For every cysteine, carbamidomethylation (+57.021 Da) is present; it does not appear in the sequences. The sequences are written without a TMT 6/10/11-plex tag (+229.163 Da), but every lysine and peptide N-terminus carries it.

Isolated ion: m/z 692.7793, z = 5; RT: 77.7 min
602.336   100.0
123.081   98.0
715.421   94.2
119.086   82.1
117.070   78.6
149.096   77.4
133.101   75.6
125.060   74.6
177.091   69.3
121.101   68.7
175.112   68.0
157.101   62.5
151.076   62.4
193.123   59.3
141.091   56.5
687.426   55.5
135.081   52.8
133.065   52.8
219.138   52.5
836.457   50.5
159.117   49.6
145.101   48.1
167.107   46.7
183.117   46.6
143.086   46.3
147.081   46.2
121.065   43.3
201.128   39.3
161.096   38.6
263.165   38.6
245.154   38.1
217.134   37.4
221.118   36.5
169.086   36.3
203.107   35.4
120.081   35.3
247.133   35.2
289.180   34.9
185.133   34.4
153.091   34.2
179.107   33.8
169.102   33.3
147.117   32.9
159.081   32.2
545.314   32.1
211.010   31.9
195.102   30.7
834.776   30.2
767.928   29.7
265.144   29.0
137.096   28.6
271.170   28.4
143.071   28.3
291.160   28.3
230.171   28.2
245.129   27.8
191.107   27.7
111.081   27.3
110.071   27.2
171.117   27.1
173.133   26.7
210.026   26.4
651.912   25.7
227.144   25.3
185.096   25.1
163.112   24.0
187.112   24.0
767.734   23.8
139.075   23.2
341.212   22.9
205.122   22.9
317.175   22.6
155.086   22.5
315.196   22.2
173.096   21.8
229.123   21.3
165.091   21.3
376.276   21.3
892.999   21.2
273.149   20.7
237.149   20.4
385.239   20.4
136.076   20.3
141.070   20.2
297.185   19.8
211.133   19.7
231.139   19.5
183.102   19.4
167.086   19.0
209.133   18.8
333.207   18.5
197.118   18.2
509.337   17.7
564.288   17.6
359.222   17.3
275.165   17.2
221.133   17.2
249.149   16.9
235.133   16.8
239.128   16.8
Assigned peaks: 110.071 = imm. H, 120.081 = imm. F, 230.171 = whole tag, 376.276 = y1, 509.337 = y4^2+, 545.314 = b3, 602.336 = b4, 687.426 = a5, 715.421 = b5, 767.734 = y15^3+, 767.928 = y8^2+, 836.457 = y9^2+, 892.999 = y10^2+
Top candidate: SLDGIPFTVDACGLIHCIEDFHKK, 90%
Modifications: only the fixed ones
Monoisotopic mass: 3458.8299 Da
Precursor error: +8.7 ppm
Share of listed intensity explained: 15%
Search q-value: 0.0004
Protein match: Lipoma-preferred partner homolog (Lpp, Q8BFW7)
Protein positions: 509-532
Protein's organism: Mus musculus
Measured neutral mass: 3458.860 Da
Residues whose order the peaks leave open: S1-D3, P6-V9, D10-L14, C17-D20, F21-K23

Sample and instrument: Material from Mus musculus was analysed. This study builds a tissue-resolved N-glycoproteome and proteome atlas of adult male and female C57BL/6N mice across 19 tissues to find sex-linked glycosylation differences. For each tissue, digests from five male and five female mice plus a pooled reference were TMT11plex-labelled, then analysed as HILIC-enriched glycopeptide and unenriched peptide fractions. RIPA lysis, acetone precipitation, reduction/alkylation, trypsin digestion, TMT11plex labelling per tissue (5 male, 5 female, pooled reference), ZIC-HILIC glycopeptide enrichment; nanoLC on Aurora column, Orbitrap Exploris 240, positive DDA, stepped HCD for glycopeptides. Sample conditions: strain: C57BL/6N; material: small intestine; extract: glycopeptide enriched (ZIC-HILIC); sex: 5 male and 5 female mice plus pooled reference in one TMT set. Digestion was done with trypsin. Note that the data were acquired on Orbitrap Exploris 240 with HCD fragmentation.